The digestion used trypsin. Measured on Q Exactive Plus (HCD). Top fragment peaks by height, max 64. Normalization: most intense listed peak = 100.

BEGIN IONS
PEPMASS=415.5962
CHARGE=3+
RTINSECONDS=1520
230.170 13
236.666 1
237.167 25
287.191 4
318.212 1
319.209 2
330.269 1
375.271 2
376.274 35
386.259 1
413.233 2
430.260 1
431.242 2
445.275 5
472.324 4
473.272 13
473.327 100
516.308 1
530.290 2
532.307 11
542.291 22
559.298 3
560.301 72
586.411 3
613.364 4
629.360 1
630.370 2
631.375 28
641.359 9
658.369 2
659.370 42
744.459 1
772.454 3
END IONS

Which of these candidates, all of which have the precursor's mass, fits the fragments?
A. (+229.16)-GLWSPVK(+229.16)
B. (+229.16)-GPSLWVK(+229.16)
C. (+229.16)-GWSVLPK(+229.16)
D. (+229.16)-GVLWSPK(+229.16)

Selected: C, (+229.16)-GWSVLPK(+229.16).

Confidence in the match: secure
Assignments: 473.327 -> y2; 560.301 -> b3; 659.370 -> b4; 376.274 -> y1; 631.375 -> a4; 237.167 -> y2++; 542.291 -> b3-H2O; 473.272 -> b2; 230.170 -> whole tag; 532.307 -> a3; 641.359 -> b4-H2O; 445.275 -> a2; 287.191 -> b1; 586.411 -> y3; 772.454 -> b5; 744.459 -> a5